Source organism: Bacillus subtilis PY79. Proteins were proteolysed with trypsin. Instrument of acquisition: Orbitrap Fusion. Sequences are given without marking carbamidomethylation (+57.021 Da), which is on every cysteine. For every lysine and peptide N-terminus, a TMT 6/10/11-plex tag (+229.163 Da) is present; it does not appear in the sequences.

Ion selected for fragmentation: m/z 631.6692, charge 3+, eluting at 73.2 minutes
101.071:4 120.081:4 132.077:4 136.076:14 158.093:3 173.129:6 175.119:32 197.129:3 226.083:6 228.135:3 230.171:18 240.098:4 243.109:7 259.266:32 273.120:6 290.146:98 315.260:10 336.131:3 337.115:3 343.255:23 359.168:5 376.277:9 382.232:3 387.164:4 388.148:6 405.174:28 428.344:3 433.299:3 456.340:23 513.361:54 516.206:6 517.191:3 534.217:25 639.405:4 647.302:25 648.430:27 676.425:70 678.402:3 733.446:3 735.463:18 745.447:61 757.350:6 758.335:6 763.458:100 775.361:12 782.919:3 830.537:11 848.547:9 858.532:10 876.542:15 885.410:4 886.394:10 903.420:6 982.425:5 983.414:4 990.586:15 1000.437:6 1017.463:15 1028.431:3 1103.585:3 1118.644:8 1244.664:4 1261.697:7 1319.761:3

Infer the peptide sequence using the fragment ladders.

Precursor: m/z 631.6692; charge: 3+; neutral mass: 1891.986 Da.

In the y series, reading runs from the C-terminus and begins at water plus a proton (19.018):
y1 175.119: +156.101 = R
y2 290.146: +115.027 = D
y3 405.174: +115.028 = a gap consistent with D
y4 534.217: +129.043 = E
y5 647.302: +113.085 = L/I
y6 775.361: +128.059 = Q
y7 903.420: +128.059 = Q
y8 1017.463: +114.043 = N
MH+ minus the last y ion: 875.53 = unidentified residues

b ladder as read from the N-terminus, with a proton (1.007) as the base:
b1 343.255: +342.248 = L/I with the terminal +229.16
b2 456.340: +113.085 = L/I
b3 513.361: +57.021 = G
b4 676.425: +163.064 = Y
b5 763.458: +87.033 = S
b6 876.542: +113.084 = L/I
b7 990.586: +114.044 = N
b8 1118.644: +128.058 = Q

The steps fix LLGYSLNQQLE<gap 115.028>DR, where a mass stands for residues that they leave open. Any L could be I.

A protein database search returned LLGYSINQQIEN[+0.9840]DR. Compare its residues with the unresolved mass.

Gap 115.028 -> N[+0.9840] (115.027)
Its calculated mass is 1891.984 Da, and the precursor gives 1891.986.

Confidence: 99%
Matched peaks:
101.071: imm Q
136.076: imm Y
158.093: y1-17
175.119: y1
228.135: internal-IN
230.171: whole tag
243.109: internal-NQ
273.120: y2-17
290.146: y2
315.260: a1
343.255: b1
387.164: y3-18
388.148: y3-17
405.174: y3
428.344: a2
456.340: b2
513.361: b3
516.206: y4-18
517.191: y4-17
534.217: y4
647.302: y5
648.430: a4
676.425: b4
735.463: a5
745.447: b5-18
757.350: y6-18
758.335: y6-17
763.458: b5
775.361: y6
848.547: a6
858.532: b6-18
876.542: b6
885.410: y7-18
886.394: y7-17
903.420: y7
990.586: b7
1000.437: y8-17
1017.463: y8
1118.644: b8